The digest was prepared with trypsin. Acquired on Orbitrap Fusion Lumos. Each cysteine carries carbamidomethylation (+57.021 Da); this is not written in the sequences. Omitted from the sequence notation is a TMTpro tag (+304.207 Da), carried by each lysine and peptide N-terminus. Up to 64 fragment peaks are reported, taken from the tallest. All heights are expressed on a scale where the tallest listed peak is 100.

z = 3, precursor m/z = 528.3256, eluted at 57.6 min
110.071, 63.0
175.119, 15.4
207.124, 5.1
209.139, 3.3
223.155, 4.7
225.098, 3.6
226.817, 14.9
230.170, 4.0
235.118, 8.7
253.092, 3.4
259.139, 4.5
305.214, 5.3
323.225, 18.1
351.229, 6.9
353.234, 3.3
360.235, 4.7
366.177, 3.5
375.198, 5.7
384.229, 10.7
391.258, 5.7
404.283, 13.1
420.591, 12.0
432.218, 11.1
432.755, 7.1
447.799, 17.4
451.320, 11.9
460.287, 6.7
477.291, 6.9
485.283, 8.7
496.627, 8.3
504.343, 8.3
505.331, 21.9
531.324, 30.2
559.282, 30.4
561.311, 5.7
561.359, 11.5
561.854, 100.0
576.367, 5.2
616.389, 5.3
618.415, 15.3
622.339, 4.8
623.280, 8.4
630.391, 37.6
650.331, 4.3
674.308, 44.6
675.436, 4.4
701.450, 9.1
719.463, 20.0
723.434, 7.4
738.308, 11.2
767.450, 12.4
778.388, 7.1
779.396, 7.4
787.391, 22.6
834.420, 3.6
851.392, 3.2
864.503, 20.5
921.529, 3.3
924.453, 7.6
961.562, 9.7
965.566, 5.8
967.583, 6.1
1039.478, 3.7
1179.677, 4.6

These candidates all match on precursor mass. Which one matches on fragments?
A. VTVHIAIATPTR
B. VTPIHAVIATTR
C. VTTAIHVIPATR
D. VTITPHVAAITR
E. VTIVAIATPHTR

VTITPHVAAITR, labeled D.

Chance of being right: 0.99
Annotation: 110.07 = imm. H | 630.39 = y6 | 531.32 = y5 | 505.33 = b2 | 864.50 = y8 | 719.46 = b4 | 175.12 = y1 | 618.42 = b3 | 404.28 = b1 | 767.45 = y7 | 384.23 = y7++ | 701.45 = b4-H2O | 432.76 = y8++ | 477.29 = b6++ | 460.29 = y4 | 305.21 = tag ion | 1179.68 = y11 | 259.14 = y2-NH3